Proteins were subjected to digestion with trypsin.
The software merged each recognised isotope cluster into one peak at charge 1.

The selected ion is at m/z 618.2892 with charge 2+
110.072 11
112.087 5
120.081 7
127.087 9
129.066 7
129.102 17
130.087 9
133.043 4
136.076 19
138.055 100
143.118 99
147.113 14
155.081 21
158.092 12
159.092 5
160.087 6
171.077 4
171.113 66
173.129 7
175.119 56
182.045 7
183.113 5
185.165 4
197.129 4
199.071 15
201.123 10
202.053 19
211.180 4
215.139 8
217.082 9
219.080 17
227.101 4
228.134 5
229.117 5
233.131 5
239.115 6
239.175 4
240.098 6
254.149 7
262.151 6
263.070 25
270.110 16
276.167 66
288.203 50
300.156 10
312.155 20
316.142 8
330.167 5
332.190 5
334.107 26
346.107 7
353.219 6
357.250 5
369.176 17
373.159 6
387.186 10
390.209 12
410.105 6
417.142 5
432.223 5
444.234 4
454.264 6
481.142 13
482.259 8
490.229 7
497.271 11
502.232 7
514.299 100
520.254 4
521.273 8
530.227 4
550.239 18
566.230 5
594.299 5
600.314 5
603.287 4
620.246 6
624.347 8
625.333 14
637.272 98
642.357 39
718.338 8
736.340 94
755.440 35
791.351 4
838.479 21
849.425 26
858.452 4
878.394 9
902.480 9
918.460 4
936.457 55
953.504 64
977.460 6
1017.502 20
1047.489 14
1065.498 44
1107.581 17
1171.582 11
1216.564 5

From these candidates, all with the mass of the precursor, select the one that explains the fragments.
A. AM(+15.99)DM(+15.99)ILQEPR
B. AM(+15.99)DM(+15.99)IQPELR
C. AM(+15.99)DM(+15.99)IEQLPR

Result: B, AM(+15.99)DM(+15.99)IQPELR.

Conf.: 99%
Ion assignments: 112.087 immonium R-NH3, 155.081 b2-CH4SO+, 158.092 y1-NH3+, 175.119 y1+, 219.080 b2+, 270.110 b3-CH4SO+, 288.203 y2+, 334.107 b3+, 410.105 M(+15.99)DM(+15.99) internal, 417.142 b4-CH4SO+, 481.142 b4+, 497.271 y4-NH3+, 514.299 y4+, 530.227 b5-CH4SO+, 624.347 y5-H2O+, 625.333 y5-NH3+, 642.357 y5+, 755.440 y6+, 838.479 y7-CH4SO+, 902.480 y7+, 953.504 y8-CH4SO+, 1017.502 y8+